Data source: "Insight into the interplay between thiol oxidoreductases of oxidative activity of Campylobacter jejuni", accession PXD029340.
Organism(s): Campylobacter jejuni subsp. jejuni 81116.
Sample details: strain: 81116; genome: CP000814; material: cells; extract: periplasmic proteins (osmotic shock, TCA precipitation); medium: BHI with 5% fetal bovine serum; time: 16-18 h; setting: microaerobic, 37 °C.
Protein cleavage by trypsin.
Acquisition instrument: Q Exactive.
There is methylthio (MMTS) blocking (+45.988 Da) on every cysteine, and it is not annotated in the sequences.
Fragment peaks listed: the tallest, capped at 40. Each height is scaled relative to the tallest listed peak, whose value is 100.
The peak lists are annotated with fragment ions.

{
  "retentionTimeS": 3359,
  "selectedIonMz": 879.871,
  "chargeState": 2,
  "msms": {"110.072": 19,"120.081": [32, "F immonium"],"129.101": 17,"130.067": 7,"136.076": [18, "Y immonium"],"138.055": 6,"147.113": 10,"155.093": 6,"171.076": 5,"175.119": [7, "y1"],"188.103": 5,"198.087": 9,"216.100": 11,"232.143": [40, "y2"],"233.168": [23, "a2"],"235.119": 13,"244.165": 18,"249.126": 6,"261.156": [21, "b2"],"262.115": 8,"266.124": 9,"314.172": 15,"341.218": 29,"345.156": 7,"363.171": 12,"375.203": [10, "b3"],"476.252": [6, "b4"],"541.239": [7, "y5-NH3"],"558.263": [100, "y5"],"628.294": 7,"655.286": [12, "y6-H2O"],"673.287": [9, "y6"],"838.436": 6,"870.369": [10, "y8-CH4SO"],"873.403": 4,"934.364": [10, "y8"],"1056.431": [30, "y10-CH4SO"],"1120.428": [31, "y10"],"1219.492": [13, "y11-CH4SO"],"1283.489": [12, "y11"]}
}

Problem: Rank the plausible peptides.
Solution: IFNTYGENM(ox)DPNDGR
Match confidence: 0.99

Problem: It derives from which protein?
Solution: UDP-glucuronate decarboxylase (QQI97_001921, A0AAD2Z5A8), residues 176 to 190; it is shared, with other genes numbering 15.

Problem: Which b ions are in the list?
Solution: b2, b3 and b4.